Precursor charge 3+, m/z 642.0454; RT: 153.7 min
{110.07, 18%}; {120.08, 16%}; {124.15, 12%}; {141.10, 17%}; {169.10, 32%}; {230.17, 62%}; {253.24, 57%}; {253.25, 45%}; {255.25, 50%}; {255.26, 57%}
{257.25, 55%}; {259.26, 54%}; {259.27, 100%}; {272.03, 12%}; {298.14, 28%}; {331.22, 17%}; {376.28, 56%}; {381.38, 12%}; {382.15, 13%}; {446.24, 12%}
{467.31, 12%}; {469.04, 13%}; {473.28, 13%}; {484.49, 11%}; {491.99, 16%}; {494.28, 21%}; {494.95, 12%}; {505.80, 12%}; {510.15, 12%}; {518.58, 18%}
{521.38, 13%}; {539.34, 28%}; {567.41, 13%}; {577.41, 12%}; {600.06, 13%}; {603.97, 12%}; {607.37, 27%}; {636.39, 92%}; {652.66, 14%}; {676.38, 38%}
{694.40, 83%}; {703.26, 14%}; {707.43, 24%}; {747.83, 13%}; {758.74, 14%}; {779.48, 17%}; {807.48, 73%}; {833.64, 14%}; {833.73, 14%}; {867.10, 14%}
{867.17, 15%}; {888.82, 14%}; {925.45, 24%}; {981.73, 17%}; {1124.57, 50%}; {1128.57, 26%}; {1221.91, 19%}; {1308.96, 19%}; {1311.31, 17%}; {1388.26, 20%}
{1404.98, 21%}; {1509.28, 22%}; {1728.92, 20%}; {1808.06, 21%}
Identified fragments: 636.39 y3, 694.40 b4, 807.48 b5, 230.17 intact tag, 376.28 y1, 676.38 b4-H2O, 298.14 internal-PAE, 539.34 y2, 607.37 b3, 707.43 y4, 494.28 b2, 779.48 a5, 331.22 b1
Candidate: [TMT6plex]-TYLSLPAEIAPYK[TMT6plex] (0.99)
Formula: C86[13C]8H148N16[15N]2O24 | Precursor mass error: +1.1 ppm | Bond coverage: 9 of 12 | Protein match: Glycine--tRNA ligase (MGAL_10B063688, A0A8B6D126) | Taxon: Mytilus galloprovincialis | Residues whose order the peaks leave open: P6-I9

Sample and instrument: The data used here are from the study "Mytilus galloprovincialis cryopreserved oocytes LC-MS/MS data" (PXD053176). Taxon: Mytilus galloprovincialis. Sample details: material: oocytes; multiplexed conditions: seawater control, DMSO 1.5 M, ethylene glycol 1.5 M, each cryoprotectant with flash freezing or monitored slow freezing; fraction: 6. The enzyme used for digestion was trypsin. Tandem mass spectra were obtained on LTQ Orbitrap Elite.